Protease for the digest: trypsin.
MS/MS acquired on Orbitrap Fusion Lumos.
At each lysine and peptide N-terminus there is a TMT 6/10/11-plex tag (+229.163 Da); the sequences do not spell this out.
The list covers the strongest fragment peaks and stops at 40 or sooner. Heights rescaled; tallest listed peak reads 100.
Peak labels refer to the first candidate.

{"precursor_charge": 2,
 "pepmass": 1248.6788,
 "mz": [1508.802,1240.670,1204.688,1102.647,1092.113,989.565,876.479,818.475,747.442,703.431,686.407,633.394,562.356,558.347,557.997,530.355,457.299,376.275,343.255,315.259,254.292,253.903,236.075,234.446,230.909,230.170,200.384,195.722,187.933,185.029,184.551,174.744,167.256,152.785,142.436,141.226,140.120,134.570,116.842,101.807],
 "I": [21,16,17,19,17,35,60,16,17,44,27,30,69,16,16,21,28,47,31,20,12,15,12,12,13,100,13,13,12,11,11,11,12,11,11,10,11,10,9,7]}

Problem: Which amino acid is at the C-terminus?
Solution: Lysine (K).

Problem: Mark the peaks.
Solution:
| m/z | ion |
|---|---|
| 230.17 | tag ion |
| 315.26 | a1 |
| 343.26 | b1 |
| 376.28 | y1 |
| 457.30 | b2 |
| 530.36 | a3 |
| 558.35 | b3 |
| 562.36 | y2 |
| 633.39 | y3 |
| 686.41 | b4 |
| 747.44 | y4 |
| 818.48 | y5 |
| 876.48 | b5 |
| 989.57 | b6 |
| 1102.65 | b7 |

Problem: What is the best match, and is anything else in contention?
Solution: INTQW[Trp->Kynurenin]LLTSGTTEANAWK [good]

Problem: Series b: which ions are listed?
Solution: b1, b2, b3, b4, b5, b6 and b7.

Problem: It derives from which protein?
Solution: Streptavidin (P22629, Streptomyces avidinii), residues 128 to 145.